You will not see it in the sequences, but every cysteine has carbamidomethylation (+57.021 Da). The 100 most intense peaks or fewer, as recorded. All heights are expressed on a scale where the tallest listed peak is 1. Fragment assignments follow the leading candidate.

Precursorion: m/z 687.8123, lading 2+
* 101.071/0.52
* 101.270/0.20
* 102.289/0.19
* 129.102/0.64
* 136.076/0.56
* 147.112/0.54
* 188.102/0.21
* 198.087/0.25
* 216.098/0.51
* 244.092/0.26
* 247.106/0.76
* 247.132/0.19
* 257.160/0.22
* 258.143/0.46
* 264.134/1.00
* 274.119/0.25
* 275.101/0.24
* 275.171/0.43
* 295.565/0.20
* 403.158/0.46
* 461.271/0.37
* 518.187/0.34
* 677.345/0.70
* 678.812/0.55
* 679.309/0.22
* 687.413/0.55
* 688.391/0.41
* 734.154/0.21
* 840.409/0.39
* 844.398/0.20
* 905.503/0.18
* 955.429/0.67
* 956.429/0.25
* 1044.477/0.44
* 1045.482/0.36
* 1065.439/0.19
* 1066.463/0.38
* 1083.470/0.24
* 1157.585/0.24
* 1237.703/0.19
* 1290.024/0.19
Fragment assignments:
- y1, 147.112
- y2, 275.171
- y4, 461.271
- y6, 677.345
- y7, 840.409
- y8, 955.429
- y1-H2O, 129.102
- y2-H2O, 257.160
- y2-NH3, 258.143
- y9-NH3, 1066.463
- b2-H2O, 274.119
- b2-NH3, 275.101
- b3-NH3, 403.158
- b4-NH3, 518.187
- a1, 101.071
- a2, 264.134
- precursor-H2O(2+), 678.812
- internal QD-CO, 216.098
- internal QD, 244.092
- imm Y, 136.076
- precursor-H2O(2+) 13C, 679.309
- y8 13C, 956.429
Possible identities: {"QYQDYSESVQK": "99%"}
Calculated mass: 1373.6099 Da | Precursor mass error: +0.1 ppm | Explained intensity: 65% | Cleavages seen: 6 of 10 | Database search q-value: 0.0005 | Protein match: Probable endonuclease LCL3 (ASPBRDRAFT_124683, A0A1L9ULF2)

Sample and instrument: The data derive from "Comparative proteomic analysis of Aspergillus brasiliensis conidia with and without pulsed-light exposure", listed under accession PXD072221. The sample analysed here came from Aspergillus brasiliensis CBS 101740. Digestion: trypsin. Which instrument? Q Exactive HF.